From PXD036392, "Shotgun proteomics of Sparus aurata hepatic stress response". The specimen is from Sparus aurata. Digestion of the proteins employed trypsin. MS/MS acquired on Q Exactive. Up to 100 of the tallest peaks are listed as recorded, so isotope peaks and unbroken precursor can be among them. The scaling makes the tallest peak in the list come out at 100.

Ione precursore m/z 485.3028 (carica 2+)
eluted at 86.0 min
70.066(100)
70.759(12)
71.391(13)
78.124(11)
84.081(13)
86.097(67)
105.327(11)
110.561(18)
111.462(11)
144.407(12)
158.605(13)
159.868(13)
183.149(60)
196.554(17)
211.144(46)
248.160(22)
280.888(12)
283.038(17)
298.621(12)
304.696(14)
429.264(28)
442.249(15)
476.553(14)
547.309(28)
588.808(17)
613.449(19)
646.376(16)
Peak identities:
| m/z | ion |
|---|---|
| 248.160 | y2 +TK |
| 547.309 | y5 +ADL |
| 646.376 | y6 +V |
| 211.144 | b2 +IP |
| 183.149 | a2 |
| 70.066 | P immonium |
| 84.081 | K-NH3 immonium |
| 86.097 | L/I immonium |
Match: IPLVADLTK
Certainty: 99%
Alternative assignments: none
Mods: none
Theoretical neutral mass: 968.5906 Da
Error: +0.4 ppm
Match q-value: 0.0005
Organism: Sparus aurata
Observed mass: 968.591 Da
Stretches of unproven order: I1-P2, A5-L7, T8-K9